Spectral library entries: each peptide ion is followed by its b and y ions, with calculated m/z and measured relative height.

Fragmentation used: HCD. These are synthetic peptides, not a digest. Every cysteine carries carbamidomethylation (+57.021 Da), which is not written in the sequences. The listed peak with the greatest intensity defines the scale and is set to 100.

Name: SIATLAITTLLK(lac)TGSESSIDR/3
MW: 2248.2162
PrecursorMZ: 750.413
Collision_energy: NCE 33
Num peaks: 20
175.12 25 y1
201.12 34 b2
272.16 19 b3
290.15 7 y2
373.21 8 b4
403.23 4 y3
486.29 4 b5
490.26 8 y4
557.33 11 b6
577.29 25 y5
670.41 4 b7
706.34 12 y6
793.37 23 y7
850.39 84 y8
951.44 100 y9
1151.55 48 y10
1264.64 23 y11
1377.72 8 y12
1478.77 6 y13
1579.82 6 y14

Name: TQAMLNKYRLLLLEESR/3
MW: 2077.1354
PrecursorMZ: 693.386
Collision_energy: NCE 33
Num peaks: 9
175.12 100 y1
230.11 20 b2
301.15 16 b3
391.19 18 y3
430.25 41 y7++
520.24 53 y4
633.32 71 y5
746.40 90 y6
859.49 64 y7

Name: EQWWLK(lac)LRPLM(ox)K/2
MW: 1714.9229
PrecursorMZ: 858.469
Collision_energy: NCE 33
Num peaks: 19
147.11 12 y1
258.11 100 b2
294.15 31 y2
444.19 46 b3
504.29 25 y4
543.84 5 y8++
630.27 12 b4
636.88 6 y9++
660.39 33 y5
729.92 15 y10++
743.35 6 b5
773.47 47 y6
943.47 5 b6
973.59 69 y7
1086.67 86 y8
1212.65 23 b8
1272.75 60 y9
1422.79 5 b10
1458.83 27 y10

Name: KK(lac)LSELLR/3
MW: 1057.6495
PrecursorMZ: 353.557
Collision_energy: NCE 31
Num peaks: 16
144.61 1 y2++
175.12 42 y1
201.15 9 y3++
265.67 3 y4++
288.20 100 y2
329.22 40 b2
329.69 1 b5++
386.23 1 b6++
401.29 79 y3
442.30 18 b3
529.33 8 b4
530.33 18 y4
617.36 11 y5
658.38 12 b5
730.45 1 y6
771.46 1 b6

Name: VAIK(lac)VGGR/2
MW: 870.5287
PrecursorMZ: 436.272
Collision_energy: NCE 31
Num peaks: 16
171.11 56 b2
175.12 15 y1
232.14 5 y2
284.20 5 b3
289.16 40 y3
294.68 11 y5++
351.22 50 y6++
386.74 9 y7++
388.23 77 y4
484.31 6 b4
583.38 1 b5
588.35 100 y5
640.40 1 b6
697.42 1 b7
701.43 74 y6
772.47 37 y7

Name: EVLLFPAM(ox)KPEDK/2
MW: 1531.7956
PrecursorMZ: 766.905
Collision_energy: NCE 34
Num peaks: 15
147.11 95 y1
229.12 100 b2
262.14 11 y2
342.20 70 b3
455.29 13 b4
466.23 15 y8++
488.24 37 y4
539.77 9 y9++
602.35 7 b5
616.33 14 y5
702.38 7 y12++
763.37 9 y6
834.40 8 y7
931.46 83 y8
1078.52 30 y9

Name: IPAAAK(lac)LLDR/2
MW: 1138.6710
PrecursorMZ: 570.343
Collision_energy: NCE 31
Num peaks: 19
175.12 52 y1
211.14 25 b2
282.18 18 b3
290.15 10 y2
353.22 3 b4
403.23 12 y3
424.26 2 b5
429.76 1 y7++
465.27 1 y8++
483.29 1 b9++
513.80 100 y9++
516.31 24 y4
624.37 9 b6
716.43 21 y5
737.46 1 b7
787.47 21 y6
858.50 36 y7
929.54 46 y8
1026.59 22 y9

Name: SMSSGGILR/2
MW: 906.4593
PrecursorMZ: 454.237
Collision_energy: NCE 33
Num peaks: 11
175.12 36 y1
219.08 14 b2
288.20 4 y2
306.11 2 b3
401.29 1 y3
458.31 5 y4
515.33 21 y5
602.36 24 y6
689.39 100 y7
733.35 4 b8
820.43 2 y8

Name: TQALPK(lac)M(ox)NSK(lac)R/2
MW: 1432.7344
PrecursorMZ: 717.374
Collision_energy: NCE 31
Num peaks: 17
175.12 8 y1
230.11 62 b2
301.15 100 b3
362.18 1 y5++
375.24 1 y2
414.23 8 b4
462.23 1 y6++
462.27 2 y3
510.76 26 y7++
567.30 7 y8++
576.31 3 y4
723.35 3 y5
923.46 5 y6
972.48 1 b8
1020.51 88 y7
1133.60 11 y8
1204.64 12 y9

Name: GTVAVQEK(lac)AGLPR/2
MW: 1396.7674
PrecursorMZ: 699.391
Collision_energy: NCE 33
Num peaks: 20
159.08 5 b2
175.12 12 y1
258.14 26 b3
272.17 41 y2
329.18 38 b4
357.22 2 y6++
385.26 9 y3
428.25 13 b5
442.28 24 y4
485.77 3 y8++
513.31 25 y5
556.31 1 b6
685.35 2 b7
713.43 30 y6
842.47 49 y7
970.53 100 y8
1013.53 1 b10
1069.60 60 y9
1140.64 38 y10
1239.71 3 y11

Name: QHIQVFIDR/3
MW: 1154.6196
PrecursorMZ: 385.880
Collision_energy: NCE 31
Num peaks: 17
175.12 69 y1
190.11 2 b3++
202.12 2 y3++
254.14 8 b4++
266.12 12 b2
275.65 5 y4++
290.15 34 y2
379.21 25 b3
403.23 100 y3
507.27 30 b4
514.29 1 y8++
550.30 74 y4
606.34 25 b5
649.37 14 y5
753.40 3 b6
777.43 3 y6
890.51 1 y7